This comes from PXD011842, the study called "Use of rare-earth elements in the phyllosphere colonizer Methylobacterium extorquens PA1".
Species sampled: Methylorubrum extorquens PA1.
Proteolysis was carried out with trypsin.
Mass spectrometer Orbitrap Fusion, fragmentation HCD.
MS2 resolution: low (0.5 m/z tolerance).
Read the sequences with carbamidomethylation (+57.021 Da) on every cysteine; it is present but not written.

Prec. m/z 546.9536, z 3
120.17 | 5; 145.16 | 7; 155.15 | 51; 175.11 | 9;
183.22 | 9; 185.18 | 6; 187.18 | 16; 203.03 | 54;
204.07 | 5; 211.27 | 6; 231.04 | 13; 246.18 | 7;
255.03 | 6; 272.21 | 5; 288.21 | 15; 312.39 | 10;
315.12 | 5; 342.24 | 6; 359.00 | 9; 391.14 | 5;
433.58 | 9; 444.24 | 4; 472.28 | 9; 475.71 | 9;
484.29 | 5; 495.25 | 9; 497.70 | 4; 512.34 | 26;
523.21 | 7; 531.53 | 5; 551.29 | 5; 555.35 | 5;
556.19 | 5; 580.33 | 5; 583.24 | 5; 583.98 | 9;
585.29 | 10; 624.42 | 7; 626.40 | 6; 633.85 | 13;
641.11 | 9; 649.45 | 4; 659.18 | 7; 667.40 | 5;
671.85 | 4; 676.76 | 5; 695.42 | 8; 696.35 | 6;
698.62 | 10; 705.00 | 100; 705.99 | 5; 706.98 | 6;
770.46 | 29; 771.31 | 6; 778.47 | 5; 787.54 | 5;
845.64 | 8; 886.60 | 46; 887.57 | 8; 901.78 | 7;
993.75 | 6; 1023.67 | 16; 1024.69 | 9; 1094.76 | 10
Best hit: VMGGEAAHGMLILSPR
Conf.: near certain
Close rivals: none in contention
Mods: none
Chemical formula: C70H119N21O20S2
Precursor error: +0.5 ppm
Matched intensity: 53%
Bond coverage: 12 of 15
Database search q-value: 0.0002
Precursor neutral mass: 1637.839 Da
Assigned peaks: 705.00: y_14++, 203.03: a_2, 886.60: y_8, 770.46: y_15++, 512.34: y_9++, 1023.67: y_9, 288.21: b_3, 231.04: b_2, 585.29: y_5, 1094.76: y_10, 698.62: y_6, 472.28: y_4, 1024.69: y_9 iso1, 359.00: y_3, 641.11: b_13++, 175.11: y_1, 887.57: y_8 iso1, 272.21: y_2